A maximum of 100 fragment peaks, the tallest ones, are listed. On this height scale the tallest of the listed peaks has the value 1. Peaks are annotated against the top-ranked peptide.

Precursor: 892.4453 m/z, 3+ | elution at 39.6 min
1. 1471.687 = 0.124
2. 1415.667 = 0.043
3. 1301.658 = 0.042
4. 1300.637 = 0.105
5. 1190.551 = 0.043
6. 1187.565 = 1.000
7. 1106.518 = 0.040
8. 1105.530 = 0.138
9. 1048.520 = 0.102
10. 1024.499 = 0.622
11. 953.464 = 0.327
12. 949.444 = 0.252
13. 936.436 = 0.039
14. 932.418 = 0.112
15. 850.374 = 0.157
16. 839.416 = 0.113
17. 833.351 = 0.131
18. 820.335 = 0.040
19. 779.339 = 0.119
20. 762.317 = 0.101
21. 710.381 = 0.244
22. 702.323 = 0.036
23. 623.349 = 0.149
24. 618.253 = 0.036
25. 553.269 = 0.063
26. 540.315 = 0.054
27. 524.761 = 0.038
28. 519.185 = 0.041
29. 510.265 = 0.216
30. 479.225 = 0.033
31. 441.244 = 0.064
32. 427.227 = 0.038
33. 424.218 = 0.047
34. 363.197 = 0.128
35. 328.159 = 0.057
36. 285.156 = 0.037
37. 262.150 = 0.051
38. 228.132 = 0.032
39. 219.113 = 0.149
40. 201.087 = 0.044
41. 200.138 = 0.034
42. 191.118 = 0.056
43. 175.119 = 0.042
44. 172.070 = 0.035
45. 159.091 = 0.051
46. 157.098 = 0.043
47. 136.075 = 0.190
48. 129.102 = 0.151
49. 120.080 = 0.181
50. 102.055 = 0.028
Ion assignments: 175.119 -> y1, 262.150 -> y2, 363.197 -> y3, 510.265 -> y4, 623.349 -> y5, 710.381 -> y6, 839.416 -> y7, 953.464 -> y8, 1024.499 -> y9, 1187.565 -> y10, 1300.637 -> y11, 219.113 -> b2, 479.225 -> b4, 779.339 -> b7, 850.374 -> b8, 949.444 -> b9, 1048.520 -> b10, 1105.530 -> b11, 936.436 -> y8-NH3, 762.317 -> b7-NH3, 833.351 -> b8-NH3, 932.418 -> b9-NH3, 191.118 -> a2, 129.102 -> int(VG-CO), 157.098 -> int(VG), 172.070 -> int(GN), 200.138 -> int(NI-CO), 228.132 -> int(NI), 285.156 -> int(GNI), 328.159 -> int(GVGN), 102.055 -> imm E, 120.080 -> imm F, 136.075 -> imm Y
Peptide candidates:
1. AFIM[+15.9949]DNAAVVGVGNIYANESLFTSR (0.99)
Modifications: oxidation on M4; Elemental formula: C118H183N31O38S; Monoisotopic mass: 2674.3061 Da; Precursor error: +3.0 ppm; Matched intensity: 86%; Backbone bonds with an ion: 18 of 24; Protein match: Formamidopyrimidine-DNA glycosylase (mutM, Q9KVC5); Protein positions: 156-180; Measured neutral mass: 2674.314 Da; Residues the ladder does not order: A1-F2, I3-M4, D5-A7, V12-N14

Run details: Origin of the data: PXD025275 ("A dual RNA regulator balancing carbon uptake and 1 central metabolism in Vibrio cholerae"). Organism(s): Vibrio cholerae O1 biovar El Tor str. N16961. The sample: material: cell lysate immunoprecipitate; genotype: wild type with empty vector control; treatment: anti-FLAG pull-down; medium: LB; time: mid-log phase. Proteins were digested with trypsin. Spectra from Q Exactive Plus, fragmentation method HCD.